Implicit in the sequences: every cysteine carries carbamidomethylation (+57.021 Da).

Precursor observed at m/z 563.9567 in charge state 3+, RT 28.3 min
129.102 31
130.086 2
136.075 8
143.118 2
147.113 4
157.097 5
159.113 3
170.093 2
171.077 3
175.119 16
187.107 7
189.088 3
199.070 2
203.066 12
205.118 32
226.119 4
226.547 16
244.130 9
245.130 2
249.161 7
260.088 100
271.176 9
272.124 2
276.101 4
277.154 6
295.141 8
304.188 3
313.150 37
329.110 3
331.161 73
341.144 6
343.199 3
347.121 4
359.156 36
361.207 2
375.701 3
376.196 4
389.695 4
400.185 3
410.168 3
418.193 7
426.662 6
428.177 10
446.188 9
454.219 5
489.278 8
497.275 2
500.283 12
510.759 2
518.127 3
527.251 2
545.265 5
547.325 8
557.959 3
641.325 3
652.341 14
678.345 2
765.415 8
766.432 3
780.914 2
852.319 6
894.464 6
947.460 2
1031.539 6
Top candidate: ESSNKIHELYINSR [0.99]
Formula: C72H116N22O25
Calculated monoisotopic mass: 1688.8482 Da
Precursor error: +0.0 ppm
Intensity explained: 15%
Bonds covered: 8 of 13
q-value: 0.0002
Source protein: Iron only hydrogenase large subunit (Ferpe_0857, H9UBS8)
Measured neutral mass: 1688.848 Da
Order not shown by the fragments: S2-I6, N12-S13
Identified fragments: imm Y at 136.08, y_1+ at 175.12, a_2+ at 189.09, b_2-H2O+ at 199.07, y_3+ at 376.20, b_7-H2O++ at 389.70, b_8-H2O++ at 454.22, y_4+ at 489.28, b_9-H2O++ at 510.76, precursor-H2O+++ at 557.96, b_6-H2O+ at 641.33, y_5+ at 652.34, y_6+ at 765.42, y_13++ at 780.91, y_7+ at 894.46, y_8+ at 1031.54

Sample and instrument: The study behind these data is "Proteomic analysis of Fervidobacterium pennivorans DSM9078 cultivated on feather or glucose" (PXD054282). Sample species: Fervidobacterium pennivorans DSM 9078. Sample details: strain: DSM 9078; genome: CP003260. The digesting enzyme was trypsin. The peptides were measured on Orbitrap Exploris 480.